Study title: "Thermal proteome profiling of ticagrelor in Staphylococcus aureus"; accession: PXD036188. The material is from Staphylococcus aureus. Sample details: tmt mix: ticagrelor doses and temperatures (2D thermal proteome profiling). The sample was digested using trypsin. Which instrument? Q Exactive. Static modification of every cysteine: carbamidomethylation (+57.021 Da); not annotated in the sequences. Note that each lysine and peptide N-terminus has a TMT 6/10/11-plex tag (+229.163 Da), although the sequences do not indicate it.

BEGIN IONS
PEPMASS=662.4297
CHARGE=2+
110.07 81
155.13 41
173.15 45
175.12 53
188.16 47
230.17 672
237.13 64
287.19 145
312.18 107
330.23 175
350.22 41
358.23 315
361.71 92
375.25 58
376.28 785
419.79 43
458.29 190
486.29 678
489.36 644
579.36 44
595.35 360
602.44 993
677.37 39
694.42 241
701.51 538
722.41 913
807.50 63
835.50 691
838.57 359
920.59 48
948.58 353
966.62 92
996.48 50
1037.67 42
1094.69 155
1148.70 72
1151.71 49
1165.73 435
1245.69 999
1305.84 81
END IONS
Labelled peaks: 376.28 [y1]; 489.36 [y2]; 602.44 [y3]; 701.51 [y4]; 838.57 [y5]; 419.79 [y5²⁺]; 966.62 [y6]; 1037.67 [y7]; 287.19 [b1]; 358.23 [b2]; 486.29 [b3]; 312.18 [b4²⁺]; 722.41 [b5]; 361.71 [b5²⁺]; 835.50 [b6]; 948.58 [b7]; 330.23 [a2]; 458.29 [a3]; 694.42 [a5]; 807.50 [a6]; 920.59 [a7]; 237.13 [internal-HV]; 350.22 [internal-HVI]; 110.07 [immonium H]; 230.17 [cleaved tag]
Hits:
- GAQHVIIK 99%
Molecular formula: C55[13C]8H108N14[15N]2O14 | Calculated mass: 1322.8440 Da | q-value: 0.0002 | Stretches of unproven order: none